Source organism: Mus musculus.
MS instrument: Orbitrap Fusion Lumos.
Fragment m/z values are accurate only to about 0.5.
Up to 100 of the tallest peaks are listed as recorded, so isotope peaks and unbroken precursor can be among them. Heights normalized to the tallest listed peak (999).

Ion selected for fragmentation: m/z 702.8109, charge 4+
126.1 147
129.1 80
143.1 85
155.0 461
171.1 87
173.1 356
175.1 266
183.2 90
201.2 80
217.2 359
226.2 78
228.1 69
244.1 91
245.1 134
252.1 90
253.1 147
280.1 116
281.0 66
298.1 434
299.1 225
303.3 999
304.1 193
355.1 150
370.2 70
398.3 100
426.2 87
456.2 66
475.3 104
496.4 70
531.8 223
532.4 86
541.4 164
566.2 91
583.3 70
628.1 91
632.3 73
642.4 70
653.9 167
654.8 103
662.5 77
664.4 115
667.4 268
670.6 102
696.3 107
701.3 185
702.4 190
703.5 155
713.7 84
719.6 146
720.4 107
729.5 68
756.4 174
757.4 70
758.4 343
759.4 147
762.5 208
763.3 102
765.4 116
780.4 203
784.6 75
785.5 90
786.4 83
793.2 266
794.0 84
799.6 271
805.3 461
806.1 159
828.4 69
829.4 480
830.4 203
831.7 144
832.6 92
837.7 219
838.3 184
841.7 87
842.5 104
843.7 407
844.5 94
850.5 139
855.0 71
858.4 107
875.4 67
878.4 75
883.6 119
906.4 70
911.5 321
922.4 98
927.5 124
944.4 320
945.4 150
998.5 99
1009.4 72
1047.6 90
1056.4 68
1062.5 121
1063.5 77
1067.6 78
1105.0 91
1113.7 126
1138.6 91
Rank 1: S[+79.9663]LDGAEFSRPASVSENHDAGPEGDKR (confidence 50%) or SLDGAEFS[+79.9663]RPASVSENHDAGPEGDKR (confidence 30%) or SLDGAEFSRPASVS[+79.9663]ENHDAGPEGDKR (confidence 15%) or SLDGAEFSRPAS[+79.9663]VSENHDAGPEGDKR (confidence 5%)
Localization is not certain.
Protein: Band 4.1-like protein 1 (Epb41l1, Q9Z2H5)
Position in protein: 430-455
Organism: Mus musculus
Precursor neutral mass: 2807.214 Da
Peak labels, assuming the first:
ion	m/z
y1	175.1
b2-H3PO4	183.2
a2	253.1
b3-H3PO4	298.1
y2	303.3
b4-H3PO4	355.1
b5-H3PO4	426.2
y4	475.3
y10++	541.4
y7	758.4
y7 iso1	759.4
y15++	799.6
y23+++	805.3
y8	829.4
y8 iso1	830.4
y24+++	843.7
y17++	883.6
y9	944.4